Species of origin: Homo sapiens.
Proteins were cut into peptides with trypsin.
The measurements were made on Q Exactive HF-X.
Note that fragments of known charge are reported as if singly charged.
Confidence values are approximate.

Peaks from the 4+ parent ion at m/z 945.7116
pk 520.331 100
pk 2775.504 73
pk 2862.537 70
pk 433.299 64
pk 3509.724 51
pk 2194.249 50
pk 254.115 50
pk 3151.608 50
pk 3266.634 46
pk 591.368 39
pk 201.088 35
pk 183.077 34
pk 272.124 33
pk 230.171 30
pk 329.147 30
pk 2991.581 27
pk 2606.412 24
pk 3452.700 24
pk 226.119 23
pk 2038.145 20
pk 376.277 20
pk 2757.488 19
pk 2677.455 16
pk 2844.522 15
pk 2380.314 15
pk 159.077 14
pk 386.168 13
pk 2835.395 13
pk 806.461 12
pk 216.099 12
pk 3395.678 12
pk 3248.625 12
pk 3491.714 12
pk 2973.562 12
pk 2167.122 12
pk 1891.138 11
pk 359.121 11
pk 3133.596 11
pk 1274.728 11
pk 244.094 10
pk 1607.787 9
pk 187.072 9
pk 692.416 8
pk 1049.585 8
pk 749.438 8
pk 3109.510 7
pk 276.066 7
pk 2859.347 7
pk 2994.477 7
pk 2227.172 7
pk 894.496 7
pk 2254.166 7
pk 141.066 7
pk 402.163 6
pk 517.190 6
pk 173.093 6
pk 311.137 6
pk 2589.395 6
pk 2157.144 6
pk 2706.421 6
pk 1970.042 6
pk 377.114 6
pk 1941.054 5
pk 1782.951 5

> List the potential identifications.
(+42.01)-ASAGGEDC(+57.02)ESPAPEADRPHQRPFLIGVSGGTASGK(+229.16) [99%]

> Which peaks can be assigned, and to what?
internal-SA-H2O at 141.066, internal-SA at 159.077, a2 at 173.093, b2-H2O at 183.077, internal-GE at 187.072, b2 at 201.088, internal-SAG at 216.099, intact tag at 230.171, internal-GGE at 244.094, b3-H2O at 254.115, b3 at 272.124, internal-DC(+57.02) at 276.066, b4-H2O at 311.137, b4 at 329.147, internal-GGED at 359.121, y1 at 376.277, internal-C(+57.02)ES at 377.114, b5 at 386.168, y2 at 433.299, y3 at 520.331, y4 at 591.368, y5 at 692.416, y6 at 749.438, y7 at 806.461, y10 at 1049.585, y18 at 2038.145, y19 at 2194.249, y21 at 2380.314, y23-NH3 at 2589.395, y23 at 2606.412, y24 at 2677.455, y25-NH3 at 2757.488, y26-NH3 at 2844.522, y27-NH3 at 2973.562, y28-NH3 at 3133.596, y29-NH3 at 3248.625, y32-NH3 at 3491.714

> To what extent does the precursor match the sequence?
m/z (calc) = 945.7116; error = 0.0 ppm.

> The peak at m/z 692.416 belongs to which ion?
That peak, m/z 692.416, is y5: the last 5 residues (TASGK), charge 1+.

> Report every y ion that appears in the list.
y1, y2, y3, y4, y5, y6, y7, y10, y18, y19, y21, y23 and y24.